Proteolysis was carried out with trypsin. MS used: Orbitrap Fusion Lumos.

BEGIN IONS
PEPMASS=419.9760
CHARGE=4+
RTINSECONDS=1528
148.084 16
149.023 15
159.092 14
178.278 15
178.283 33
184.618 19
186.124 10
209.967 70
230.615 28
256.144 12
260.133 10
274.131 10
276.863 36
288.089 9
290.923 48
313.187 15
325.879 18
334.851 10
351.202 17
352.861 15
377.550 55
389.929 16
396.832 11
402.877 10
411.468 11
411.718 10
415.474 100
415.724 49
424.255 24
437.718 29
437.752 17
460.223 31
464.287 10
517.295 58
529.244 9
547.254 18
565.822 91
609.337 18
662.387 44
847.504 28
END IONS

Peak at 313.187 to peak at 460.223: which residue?
With a residue mass of 147.035, methionine (M) with oxidation matches the gap of 147.036.

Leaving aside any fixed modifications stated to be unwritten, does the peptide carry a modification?
Yes, it is modified: oxidation on M4.

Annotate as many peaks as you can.
  351.20 y3+ +GFK
  464.29 y4+ +L
  662.39 y6+ +PT
  847.50 y8+ +GK
  424.26 y8++
  517.30 y9++ +W
  565.82 y10++ +P
  377.55 y10+++
  609.34 y11++ +S
  313.19 b3+ +KSP
  460.22 b4+ +M(ox)
  230.62 b4++
  547.25 b5+ +S
  274.13 b5++
  529.24 b5-H2O+
  415.47 precursor-H2O++++
  415.72 precursor-NH3++++
  186.12 internal-GK
  159.09 imm. W

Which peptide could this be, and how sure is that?
* KSPM(ox)SPWGKPTLGFK | 99%

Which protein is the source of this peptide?
Large ribosomal subunit protein uL2 (rplB, P42919), residues 244 to 258.